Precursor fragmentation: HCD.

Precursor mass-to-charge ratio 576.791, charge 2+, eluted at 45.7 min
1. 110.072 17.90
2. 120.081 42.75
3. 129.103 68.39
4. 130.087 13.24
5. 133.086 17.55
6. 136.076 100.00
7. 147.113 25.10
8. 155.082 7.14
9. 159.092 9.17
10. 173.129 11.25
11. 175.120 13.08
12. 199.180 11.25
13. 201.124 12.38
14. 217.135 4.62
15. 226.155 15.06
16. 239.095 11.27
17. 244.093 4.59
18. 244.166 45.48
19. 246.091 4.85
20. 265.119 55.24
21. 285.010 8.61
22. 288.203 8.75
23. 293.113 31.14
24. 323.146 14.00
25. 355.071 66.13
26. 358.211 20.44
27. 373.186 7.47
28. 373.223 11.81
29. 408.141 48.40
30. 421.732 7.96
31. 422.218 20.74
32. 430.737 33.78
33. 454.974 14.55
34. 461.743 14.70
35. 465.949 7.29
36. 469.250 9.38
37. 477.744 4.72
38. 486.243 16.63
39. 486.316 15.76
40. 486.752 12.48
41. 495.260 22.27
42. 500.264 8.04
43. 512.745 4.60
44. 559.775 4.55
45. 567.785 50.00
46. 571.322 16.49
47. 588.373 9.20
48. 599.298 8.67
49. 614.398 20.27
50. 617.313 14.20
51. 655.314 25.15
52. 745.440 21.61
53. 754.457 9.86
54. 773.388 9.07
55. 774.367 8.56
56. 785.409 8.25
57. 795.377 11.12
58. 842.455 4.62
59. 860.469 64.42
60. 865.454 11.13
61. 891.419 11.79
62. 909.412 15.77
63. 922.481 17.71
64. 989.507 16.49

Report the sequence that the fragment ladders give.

Precursor at m/z 576.791 and 2+, hence neutral mass 1151.567 Da.

The y-ion series, read from the C-terminus, with a start of 19.018 (water plus a proton):
y1 147.113: +128.095 = K
y2 244.166: +97.053 = P
y3 358.211: +114.045 = N
y5 614.398: +256.187 = maybe K + K
y6 745.440: +131.042 = M
y7 860.469: +115.029 = D
y8 989.507: +129.038 = E
Going from the last y ion to the whole peptide (MH+): 163.07 = Y

b ladder as read from the N-terminus, with a proton (1.007) as the base:
b2 293.113: +292.106 = possibly E + Y
b3 408.141: +115.028 = D
b ion 795.377: +387.236 = an unassigned stretch
b ion 909.412: +114.035 = N
Remainder from the last b ion to MH+ minus water: 225.15 = possibly K + P

What the steps support is YEDM(256.187 Da)NPK; they leave the rest open.

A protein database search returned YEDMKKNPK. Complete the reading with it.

- KK: calculated 256.190, observed 256.187
Peptide mass: 1151.564 Da (calculated).

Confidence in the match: 99%
What each peak is: [(147.113, "y1"), (244.166, "y2"), (358.211, "y3"), (614.398, "y5"), (745.440, "y6"), (373.223, "y6^2+"), (860.469, "y7"), (430.737, "y7^2+"), (989.507, "y8"), (495.260, "y8^2+"), (293.113, "b2"), (408.141, "b3"), (795.377, "b6"), (909.412, "b7"), (129.103, "y1-H2O"), (130.087, "y1-NH3"), (226.155, "y2-H2O"), (842.455, "y7-H2O"), (421.732, "y7-H2O^2+"), (265.119, "a2"), (567.785, "prec-H2O^2+"), (136.076, "imm Y")]